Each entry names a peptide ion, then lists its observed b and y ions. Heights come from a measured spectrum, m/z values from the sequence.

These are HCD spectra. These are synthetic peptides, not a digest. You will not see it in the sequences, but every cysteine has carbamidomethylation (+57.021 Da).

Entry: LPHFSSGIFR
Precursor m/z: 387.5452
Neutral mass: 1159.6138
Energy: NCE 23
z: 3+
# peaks
175.119 ... 31 = y1,
218.139 ... 6 = y3^2,
290.166 ... 10 = y5^2,
322.187 ... 55 = y2,
435.271 ... 17 = y3,
475.746 ... 10 = y8^2,
492.293 ... 23 = y4,
524.272 ... 100 = y9^2,
579.325 ... 20 = y5,
666.357 ... 12 = y6,
726.357 ... 22 = b7,
813.425 ... 19 = y7

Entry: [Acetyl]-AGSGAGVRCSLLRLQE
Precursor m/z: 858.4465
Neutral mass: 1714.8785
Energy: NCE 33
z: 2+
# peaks
148.060 ... 6 = y1,
171.076 ... 30 = b2,
258.108 ... 67 = b3,
276.119 ... 26 = y2,
315.130 ... 83 = b4,
386.167 ... 60 = b5,
389.203 ... 12 = y3,
443.188 ... 51 = b6,
545.304 ... 41 = y4,
658.388 ... 21 = y5,
664.349 ... 100 = b13^2,
665.867 ... 17 = y11^2,
698.358 ... 27 = b8,
701.385 ... 12 = y12^2,
720.891 ... 23 = b14^2,
729.896 ... 22 = y13^2,
773.412 ... 11 = y14^2,
784.920 ... 92 = b15^2,
801.923 ... 9 = y15^2,
945.421 ... 19 = b10,
1018.535 ... 59 = y8,
1058.505 ... 53 = b11,
1171.589 ... 36 = b12

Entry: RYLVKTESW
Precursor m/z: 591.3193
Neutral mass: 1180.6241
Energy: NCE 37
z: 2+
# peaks
205.097 ... 63 = y1,
292.129 ... 68 = y2,
320.172 ... 8 = b2,
381.237 ... 15 = b6^2,
421.172 ... 1 = y3,
433.256 ... 31 = b3,
445.758 ... 11 = b7^2,
489.274 ... 13 = b8^2,
522.219 ... 1 = y4,
532.324 ... 100 = b4,
650.314 ... 7 = y5,
660.419 ... 74 = b5,
749.383 ... 2 = y6,
761.467 ... 10 = b6,
890.509 ... 32 = b7,
977.541 ... 8 = b8

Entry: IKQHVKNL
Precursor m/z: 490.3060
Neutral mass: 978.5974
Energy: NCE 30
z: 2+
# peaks
242.186 ... 36 = b2,
246.145 ... 30 = y2,
370.245 ... 14 = b3,
374.240 ... 29 = y3,
424.759 ... 36 = b7^2,
433.764 ... 100 = y7^2,
473.308 ... 24 = y4,
606.372 ... 20 = b5,
610.367 ... 36 = y5,
734.467 ... 21 = b6,
738.426 ... 26 = y6,
866.521 ... 22 = y7

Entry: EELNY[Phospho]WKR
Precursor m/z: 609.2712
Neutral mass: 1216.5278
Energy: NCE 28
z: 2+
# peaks
175.119 ... 43 = y1,
259.092 ... 47 = b2,
303.214 ... 16 = y2,
366.665 ... 4 = y4^2,
372.177 ... 5 = b3,
423.687 ... 35 = y5^2,
480.229 ... 100 = y6^2,
486.219 ... 1 = b4,
489.293 ... 38 = y3,
544.750 ... 17 = y7^2,
729.249 ... 5 = b5,
732.323 ... 45 = y4,
846.366 ... 93 = y5,
959.450 ... 56 = y6,
1043.423 ... 4 = b7,
1088.492 ... 3 = y7

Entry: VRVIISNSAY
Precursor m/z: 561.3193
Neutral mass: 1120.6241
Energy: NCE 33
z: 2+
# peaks
182.081 ... 100 = y1,
253.118 ... 21 = y2,
256.177 ... 4 = b2,
291.210 ... 1 = b5^2,
334.726 ... 2 = b6^2,
340.150 ... 3 = y3,
355.245 ... 4 = b3,
391.748 ... 3 = b7^2,
435.264 ... 21 = b8^2,
468.329 ... 38 = b4,
470.782 ... 1 = b9^2,
581.413 ... 74 = b5,
668.445 ... 34 = b6,
782.488 ... 58 = b7,
869.520 ... 61 = b8,
940.557 ... 68 = b9